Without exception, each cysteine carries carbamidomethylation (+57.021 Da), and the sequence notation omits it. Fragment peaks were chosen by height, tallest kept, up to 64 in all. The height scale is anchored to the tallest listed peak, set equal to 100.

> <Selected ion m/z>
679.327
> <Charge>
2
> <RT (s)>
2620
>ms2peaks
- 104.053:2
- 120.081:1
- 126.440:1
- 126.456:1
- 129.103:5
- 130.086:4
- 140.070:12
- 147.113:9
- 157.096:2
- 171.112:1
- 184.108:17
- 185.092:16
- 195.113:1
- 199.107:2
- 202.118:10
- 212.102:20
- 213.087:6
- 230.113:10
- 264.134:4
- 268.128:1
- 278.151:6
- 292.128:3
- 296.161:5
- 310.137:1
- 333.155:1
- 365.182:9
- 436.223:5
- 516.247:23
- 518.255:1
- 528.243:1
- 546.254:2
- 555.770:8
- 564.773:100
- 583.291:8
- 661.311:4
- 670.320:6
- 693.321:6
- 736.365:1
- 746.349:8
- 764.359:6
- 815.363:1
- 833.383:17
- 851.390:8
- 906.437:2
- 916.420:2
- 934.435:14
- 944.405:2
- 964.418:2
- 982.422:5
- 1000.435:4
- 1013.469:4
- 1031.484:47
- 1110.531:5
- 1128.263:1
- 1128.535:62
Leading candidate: QTPPTSYFASMK (prob. 99%)
Modifications: none
Monoisotopic mass: 1356.6384 Da
Explained intensity: 81%
Cleavages seen: 10 of 11
Protein match: alanine--glyoxylate transaminase (SMACR_02504, A0A8S8ZFM6)
Location: 285-296
Neutral mass: 1356.639 Da
Residues the ladder does not order: Q1-T2
Ion assignments: 104.053 -> Imm-M; 120.081 -> Imm-F; 129.103 -> y1-H2O; 130.086 -> y1-NH3; 147.113 -> y1; 171.112 -> int. TP-CO; 195.113 -> int. PP; 199.107 -> int. TP; 202.118 -> a2; 212.102 -> b2-H2O; 213.087 -> b2-NH3; 230.113 -> b2; 278.151 -> y2; 296.161 -> int. TPP; 310.137 -> b3-NH3; 365.182 -> y3; 436.223 -> y4; 516.247 -> y9^2; 546.254 -> int. PPTSY; 555.770 -> y10-H2O^2; 564.773 -> y10^2; 583.291 -> y5; 670.320 -> precursor-H2O^2; 693.321 -> int. PPTSYF; 746.349 -> y6; 833.383 -> y7; 916.420 -> y8-H2O; 934.435 -> y8; 1013.469 -> y9-H2O; 1031.484 -> y9; 1110.531 -> y10-H2O; 1128.535 -> y10

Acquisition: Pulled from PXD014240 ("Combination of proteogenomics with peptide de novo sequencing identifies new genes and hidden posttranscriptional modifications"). Sample organism: Sordaria macrospora. The sample: strain: R19027 (wild type); genotype: wild type; genome: PRJNA391581; material: mycelium; time: 7 days; medium: BMM liquid medium; method: trypsin digestion, pH 8. Digest: trypsin.